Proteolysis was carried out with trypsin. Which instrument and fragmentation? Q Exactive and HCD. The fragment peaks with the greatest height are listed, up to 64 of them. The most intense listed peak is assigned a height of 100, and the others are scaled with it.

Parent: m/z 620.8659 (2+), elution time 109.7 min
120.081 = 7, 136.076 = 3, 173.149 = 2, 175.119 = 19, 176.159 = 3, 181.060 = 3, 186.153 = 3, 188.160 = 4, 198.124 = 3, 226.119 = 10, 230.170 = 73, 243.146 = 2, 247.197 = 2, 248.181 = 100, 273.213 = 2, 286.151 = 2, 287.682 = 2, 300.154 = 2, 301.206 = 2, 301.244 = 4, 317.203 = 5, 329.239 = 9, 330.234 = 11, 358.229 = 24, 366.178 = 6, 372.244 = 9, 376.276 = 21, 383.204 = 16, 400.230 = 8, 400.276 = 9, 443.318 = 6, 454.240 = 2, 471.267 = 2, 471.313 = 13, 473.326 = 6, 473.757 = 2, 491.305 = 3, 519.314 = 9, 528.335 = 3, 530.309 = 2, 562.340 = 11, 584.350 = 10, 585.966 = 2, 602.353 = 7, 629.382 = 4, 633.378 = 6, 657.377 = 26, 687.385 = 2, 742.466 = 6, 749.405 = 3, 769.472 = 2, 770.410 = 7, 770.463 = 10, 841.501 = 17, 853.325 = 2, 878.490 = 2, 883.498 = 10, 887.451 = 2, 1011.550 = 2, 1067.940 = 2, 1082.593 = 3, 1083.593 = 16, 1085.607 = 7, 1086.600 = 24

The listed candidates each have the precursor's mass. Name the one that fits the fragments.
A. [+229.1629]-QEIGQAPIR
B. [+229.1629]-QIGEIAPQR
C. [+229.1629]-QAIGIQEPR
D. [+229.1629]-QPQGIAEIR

Best fit: B
Compare the matched b and y ions: 5 for A, 12 for B, 3 for C and 3 for D.

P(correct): 99%
What each peak is:
m/z 175.119: y1 +R
m/z 400.230: y3 +PQ
m/z 471.267: y4 +A
m/z 584.350: y5 +I
m/z 770.410: y7 +GE
m/z 883.498: y8 +I
m/z 358.229: b1 +[+229.1629]-Q
m/z 471.313: b2 +I
m/z 528.335: b3 +G
m/z 657.377: b4 +E
m/z 770.463: b5 +I
m/z 841.501: b6 +A
m/z 286.151: y2-NH3
m/z 383.204: y3-NH3
m/z 454.240: y4-NH3
m/z 330.234: a1
m/z 443.318: a2
m/z 629.382: a4
m/z 742.466: a5
m/z 300.154: int(IGE)
m/z 230.170: tag ion